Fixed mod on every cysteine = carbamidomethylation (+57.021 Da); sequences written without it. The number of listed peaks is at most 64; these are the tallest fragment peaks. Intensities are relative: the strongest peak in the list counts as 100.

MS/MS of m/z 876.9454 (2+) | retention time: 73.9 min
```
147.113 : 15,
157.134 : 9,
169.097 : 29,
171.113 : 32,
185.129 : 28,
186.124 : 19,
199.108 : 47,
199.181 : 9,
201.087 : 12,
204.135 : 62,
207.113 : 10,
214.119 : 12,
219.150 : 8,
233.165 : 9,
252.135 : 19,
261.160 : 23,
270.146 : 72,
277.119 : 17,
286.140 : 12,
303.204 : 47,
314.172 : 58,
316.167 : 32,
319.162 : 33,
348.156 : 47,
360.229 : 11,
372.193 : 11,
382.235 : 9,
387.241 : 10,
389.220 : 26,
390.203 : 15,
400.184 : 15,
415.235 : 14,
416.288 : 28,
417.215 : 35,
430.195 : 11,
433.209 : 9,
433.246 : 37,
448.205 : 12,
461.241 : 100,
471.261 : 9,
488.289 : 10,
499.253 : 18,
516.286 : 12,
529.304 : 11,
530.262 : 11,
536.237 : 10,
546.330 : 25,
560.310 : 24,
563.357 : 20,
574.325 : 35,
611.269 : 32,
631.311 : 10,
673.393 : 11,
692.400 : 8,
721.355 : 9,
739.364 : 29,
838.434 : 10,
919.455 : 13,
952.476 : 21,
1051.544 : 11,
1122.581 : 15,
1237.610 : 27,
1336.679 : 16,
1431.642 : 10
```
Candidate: TPAFVDAVNVKYEN[Deamidated]GK (99%)
PTMs: deamidation on N14
Elemental formula: C79H121N19O26
Matched intensity: 49%
Bond coverage: 14 of 15
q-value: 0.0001
Labelled peaks:
```
147.113 : 15 [y1],
157.134 : 9 [none],
169.097 : 29 [none],
171.113 : 32 [a2],
185.129 : 28 [none],
186.124 : 19 [y2-18],
199.108 : 47 [b2],
199.181 : 9 [none],
201.087 : 12 [none],
204.135 : 62 [y2],
207.113 : 10 [none],
214.119 : 12 [none],
219.150 : 8 [none],
233.165 : 9 [none],
252.135 : 19 [b3-18],
261.160 : 23 [none],
270.146 : 72 [b3],
277.119 : 17 [none],
286.140 : 12 [internal VDA],
303.204 : 47 [none],
314.172 : 58 [none],
316.167 : 32 [internal PAF],
319.162 : 33 [y3],
348.156 : 47 [none],
360.229 : 11 [none],
372.193 : 11 [none],
382.235 : 9 [none],
387.241 : 10 [none],
389.220 : 26 [a4],
390.203 : 15 [none],
400.184 : 15 [internal DAVN],
415.235 : 14 [internal PAFV],
416.288 : 28 [none],
417.215 : 35 [b4],
430.195 : 11 [y4-18],
433.209 : 9 [internal AFVD],
433.246 : 37 [none],
448.205 : 12 [y4],
461.241 : 100 [none],
471.261 : 9 [none],
488.289 : 10 [a5],
499.253 : 18 [none],
516.286 : 12 [b5],
529.304 : 11 [none],
530.262 : 11 [internal PAFVD],
536.237 : 10 [internal KYEN[Deamidated]],
546.330 : 25 [none],
560.310 : 24 [none],
563.357 : 20 [none],
574.325 : 35 [none],
611.269 : 32 [y5],
631.311 : 10 [b6],
673.393 : 11 [none],
692.400 : 8 [none],
721.355 : 9 [y6-18],
739.364 : 29 [y6],
838.434 : 10 [y7],
919.455 : 13 [none],
952.476 : 21 [y8],
1051.544 : 11 [y9],
1122.581 : 15 [y10],
1237.610 : 27 [y11],
1336.679 : 16 [y12],
1431.642 : 10 [none]
```

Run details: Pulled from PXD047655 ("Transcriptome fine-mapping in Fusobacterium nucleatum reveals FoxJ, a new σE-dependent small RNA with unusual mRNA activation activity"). Source organism: Fusobacterium nucleatum subsp. nucleatum ATCC 23726. Recorded for this sample: strain: ATCC 23726; material: cells; genome: NZ_CP028109.1. Proteins were proteolysed with trypsin. Instrument: Orbitrap Fusion; fragmentation: HCD.